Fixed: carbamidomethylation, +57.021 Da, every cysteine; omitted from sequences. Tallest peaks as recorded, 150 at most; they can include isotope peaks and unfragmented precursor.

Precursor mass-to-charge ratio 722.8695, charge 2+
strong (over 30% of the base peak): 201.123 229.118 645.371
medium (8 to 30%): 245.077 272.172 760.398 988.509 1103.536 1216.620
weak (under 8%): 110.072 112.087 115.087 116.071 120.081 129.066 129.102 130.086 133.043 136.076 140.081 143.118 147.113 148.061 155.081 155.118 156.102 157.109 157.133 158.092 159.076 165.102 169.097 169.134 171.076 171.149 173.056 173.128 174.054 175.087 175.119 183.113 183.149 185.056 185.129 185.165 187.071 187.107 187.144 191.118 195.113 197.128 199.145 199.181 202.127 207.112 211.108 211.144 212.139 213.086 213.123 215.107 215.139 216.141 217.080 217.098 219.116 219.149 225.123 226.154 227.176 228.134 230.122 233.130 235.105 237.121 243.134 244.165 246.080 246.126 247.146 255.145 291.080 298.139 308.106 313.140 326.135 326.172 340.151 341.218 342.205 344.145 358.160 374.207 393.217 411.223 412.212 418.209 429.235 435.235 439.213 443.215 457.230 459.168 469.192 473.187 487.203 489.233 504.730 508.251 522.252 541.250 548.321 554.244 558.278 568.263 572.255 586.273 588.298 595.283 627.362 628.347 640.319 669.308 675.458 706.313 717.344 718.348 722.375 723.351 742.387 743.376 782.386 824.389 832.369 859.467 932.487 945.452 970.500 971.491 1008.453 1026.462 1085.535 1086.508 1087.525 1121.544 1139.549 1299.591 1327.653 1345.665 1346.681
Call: VEIDEVDPLYPR [0.99]
Modifications: none; Formula: C65H101N15O22; Calculated monoisotopic mass: 1443.7246 Da; Explained intensity: 80%; Bond coverage: 11 of 11; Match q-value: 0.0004; Neutral mass: 1443.724 Da; Order not shown by the fragments: none
Ion assignments:
ion	m/z
Imm-R-NH3	112.087
Imm-Y	136.076
y1-H2O	157.109
y1-NH3	158.092
y1	175.119
int(PL-CO)	183.149
a2	201.123
a2 iso1	202.127
b2-H2O	211.108
int(PL)	211.144
int(DP)	213.086
int(EI-CO)	215.139
int(EI-CO) iso1	216.141
int(DE-CO)	217.080
int(EI-H2O)	225.123
b2	229.118
b2 iso1	230.122
int(EI)	243.134
int(DE)	245.077
int(DE) iso1	246.080
y2-NH3	255.145
y2	272.172
int(DEV-H2O)	326.135
int(DPL)	326.172
int(EID-H2O)	340.151
b3	342.205
int(DEV)	344.145
int(EID)	358.160
int(PLY)	374.207
y3-NH3	418.209
a4	429.235
y3	435.235
b4	457.230
int(EIDE)	487.203
int(DPLY)	489.233
y4	548.321
a5	558.278
b5-H2O	568.263
b5	586.273
y5-NH3	628.347
y5	645.371
y6-H2O	742.387
y6-NH3	743.376
y6	760.398
y7	859.467
y8-H2O	970.500
y8-NH3	971.491
y8	988.509
y9-H2O	1085.535
y9-NH3	1086.508
y9	1103.536
y10	1216.620
y11-H2O	1327.653
y11	1345.665

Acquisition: The study's record names Spodoptera frugiperda and Trichoplusia ni. Conditions of this sample: strain: Sf21; material: cells; extract: tryptic peptides, high pH reversed-phase prefractionated; method: MaxQuant Andromeda peak list, HCD FTMS. The digestion used trypsin. Charge deconvolution was applied to those fragments whose charge was readable.